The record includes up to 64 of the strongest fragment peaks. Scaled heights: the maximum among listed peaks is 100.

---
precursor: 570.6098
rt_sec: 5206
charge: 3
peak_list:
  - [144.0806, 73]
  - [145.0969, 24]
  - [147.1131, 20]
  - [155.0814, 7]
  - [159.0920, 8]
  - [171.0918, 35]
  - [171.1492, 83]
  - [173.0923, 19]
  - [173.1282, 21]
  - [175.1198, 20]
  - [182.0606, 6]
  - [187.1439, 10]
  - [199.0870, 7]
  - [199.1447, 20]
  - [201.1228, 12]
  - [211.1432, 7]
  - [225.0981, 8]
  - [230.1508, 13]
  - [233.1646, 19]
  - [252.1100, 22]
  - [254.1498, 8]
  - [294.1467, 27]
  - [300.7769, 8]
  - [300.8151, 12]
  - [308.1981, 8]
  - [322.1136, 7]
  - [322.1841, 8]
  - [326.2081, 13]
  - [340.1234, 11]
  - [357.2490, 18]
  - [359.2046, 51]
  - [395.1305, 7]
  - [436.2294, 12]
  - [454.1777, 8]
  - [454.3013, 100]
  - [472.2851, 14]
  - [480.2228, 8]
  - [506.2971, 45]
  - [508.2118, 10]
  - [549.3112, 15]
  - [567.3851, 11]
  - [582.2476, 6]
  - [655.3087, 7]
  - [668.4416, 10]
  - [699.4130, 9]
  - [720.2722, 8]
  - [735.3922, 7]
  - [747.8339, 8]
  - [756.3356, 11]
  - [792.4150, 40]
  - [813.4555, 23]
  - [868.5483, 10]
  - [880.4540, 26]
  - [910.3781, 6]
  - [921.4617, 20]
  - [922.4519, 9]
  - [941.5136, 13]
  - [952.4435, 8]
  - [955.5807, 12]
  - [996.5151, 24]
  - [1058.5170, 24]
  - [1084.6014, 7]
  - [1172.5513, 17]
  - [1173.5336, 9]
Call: VVSDHNHEGWLNFR, very high
Chemical formula: C76H108N24O22
Theoretical neutral mass: 1708.8070 Da
Mass error: +0.3 ppm
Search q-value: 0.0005
Observed mass: 1708.808 Da
Specificity: one end was not made by the enzyme
Order taken from the database: S3-D4
Fragment annotation: a2 = 171.1492, y6 = 792.4150, y8 = 1058.5170, y1 = 175.1198, b2 = 199.1447, y7 = 921.4617, y9 = 1172.5513, y4 = 549.3112, y3 = 436.2294, y12^2+ = 756.3356, internal SDH = 340.1234, immonium W = 159.0920, y12-NH3^2+ = 747.8339, y2 = 322.1841, y5 = 735.3922, y10^2+ = 655.3087, internal SDH-H2O = 322.1136

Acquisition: Sample species: Rattus norvegicus. Recorded for this sample: strain: Sprague-Dawley; material: liver; treatment: disulfiram; dose: 100 mg/kg body weight; medium: standard diet; time: 12 weeks. Digestion: trypsin. The spectra come from Q Exactive, and fragmentation was by HCD.